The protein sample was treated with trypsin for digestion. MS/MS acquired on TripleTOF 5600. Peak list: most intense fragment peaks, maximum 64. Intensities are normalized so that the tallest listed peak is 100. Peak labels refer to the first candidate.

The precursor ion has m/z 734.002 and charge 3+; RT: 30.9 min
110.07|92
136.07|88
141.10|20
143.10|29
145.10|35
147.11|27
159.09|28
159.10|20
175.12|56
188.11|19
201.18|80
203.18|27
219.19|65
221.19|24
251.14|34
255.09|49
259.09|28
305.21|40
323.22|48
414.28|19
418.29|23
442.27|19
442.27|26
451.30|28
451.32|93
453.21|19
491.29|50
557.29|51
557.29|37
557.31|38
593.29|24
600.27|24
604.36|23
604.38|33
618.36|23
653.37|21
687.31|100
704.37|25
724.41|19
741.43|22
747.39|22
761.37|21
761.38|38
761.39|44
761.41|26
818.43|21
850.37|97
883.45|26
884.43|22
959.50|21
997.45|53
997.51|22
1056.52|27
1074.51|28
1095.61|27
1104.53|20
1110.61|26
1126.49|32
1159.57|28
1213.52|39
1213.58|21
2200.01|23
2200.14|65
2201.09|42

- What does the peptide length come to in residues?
  Its length is 15 residues.

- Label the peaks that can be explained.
  175.12 [y1], 453.21 [y3], 600.27 [y4], 687.31 [y5], 850.37 [y6], 997.45 [y7], 1126.49 [y8], 1213.52 [y9], 442.27 [b1], 557.29 [b2], 704.37 [b3], 761.39 [b4], 1074.51 [b7], 1056.52 [b7-18], 414.28 [a1], 2200.01 [p], 110.07 [imm. H], 136.07 [imm. Y], 305.21 [intact tag]

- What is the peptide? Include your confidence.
  (itraq8)-HDFGPESEFYSFYDR, 0.99

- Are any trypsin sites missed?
  None.

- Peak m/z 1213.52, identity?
  m/z 1213.52, ion y9, the last 9 residues (SEFYSFYDR), charge 1+.

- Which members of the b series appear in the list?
  b1, b2, b3, b4 and b7.

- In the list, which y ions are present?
  y1, y3, y4, y5, y6, y7, y8 and y9.